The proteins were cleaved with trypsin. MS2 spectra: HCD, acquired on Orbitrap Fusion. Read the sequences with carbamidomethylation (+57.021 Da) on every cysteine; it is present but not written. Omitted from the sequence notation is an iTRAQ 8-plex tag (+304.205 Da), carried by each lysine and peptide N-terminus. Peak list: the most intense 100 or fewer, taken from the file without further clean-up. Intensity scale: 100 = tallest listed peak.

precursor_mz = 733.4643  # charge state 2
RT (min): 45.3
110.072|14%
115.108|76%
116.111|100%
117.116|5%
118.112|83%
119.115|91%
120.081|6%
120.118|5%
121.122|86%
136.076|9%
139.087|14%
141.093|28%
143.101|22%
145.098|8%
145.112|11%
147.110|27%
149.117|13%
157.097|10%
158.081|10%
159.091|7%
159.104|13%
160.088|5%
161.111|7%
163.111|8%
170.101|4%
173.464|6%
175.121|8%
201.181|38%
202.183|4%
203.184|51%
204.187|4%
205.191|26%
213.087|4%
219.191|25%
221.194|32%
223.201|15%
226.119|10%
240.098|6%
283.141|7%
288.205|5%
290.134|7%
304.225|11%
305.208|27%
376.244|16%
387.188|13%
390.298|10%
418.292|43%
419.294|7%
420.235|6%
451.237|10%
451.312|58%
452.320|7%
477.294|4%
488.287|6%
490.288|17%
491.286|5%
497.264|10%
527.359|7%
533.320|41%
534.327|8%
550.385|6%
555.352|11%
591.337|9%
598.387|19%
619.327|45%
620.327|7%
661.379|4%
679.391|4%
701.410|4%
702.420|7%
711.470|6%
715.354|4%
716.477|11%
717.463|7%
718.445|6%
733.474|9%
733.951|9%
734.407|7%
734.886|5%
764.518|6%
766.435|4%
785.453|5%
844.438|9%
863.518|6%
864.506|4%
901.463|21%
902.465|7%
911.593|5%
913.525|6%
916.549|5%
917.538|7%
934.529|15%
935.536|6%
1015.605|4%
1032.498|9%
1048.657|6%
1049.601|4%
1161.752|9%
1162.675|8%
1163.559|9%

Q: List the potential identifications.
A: LHFTLVK 0.98

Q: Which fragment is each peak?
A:
- 110.072: immonium H
- 115.108: reporter ion
- 116.111: reporter ion
- 117.116: reporter ion
- 118.112: reporter ion
- 119.115: reporter ion
- 120.118: reporter ion
- 121.122: reporter ion
- 390.298: a1
- 418.292: b1
- 419.294: b1 isotope
- 451.312: y1
- 452.320: y1 isotope
- 527.359: a2
- 550.385: y2
- 555.352: b2
- 702.420: b3
- 764.518: y4
- 785.453: b4-H2O
- 911.593: y5
- 916.549: b5
- 1015.605: b6
- 1048.657: y6

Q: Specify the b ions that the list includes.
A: b1, b2, b3, b5 and b6.

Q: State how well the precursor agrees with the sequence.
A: The deviation from the calculated m/z of 733.4712 is -9.4 ppm.

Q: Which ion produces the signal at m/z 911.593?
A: The annotation at m/z 911.593 is y5, which stands for the last 5 residues (FTLVK), charge 1+.

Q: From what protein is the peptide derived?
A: Glycogen phosphorylase, muscle form (PYGM, P00489, Oryctolagus cuniculus), residues 36 to 42 (shared; other genes: 36).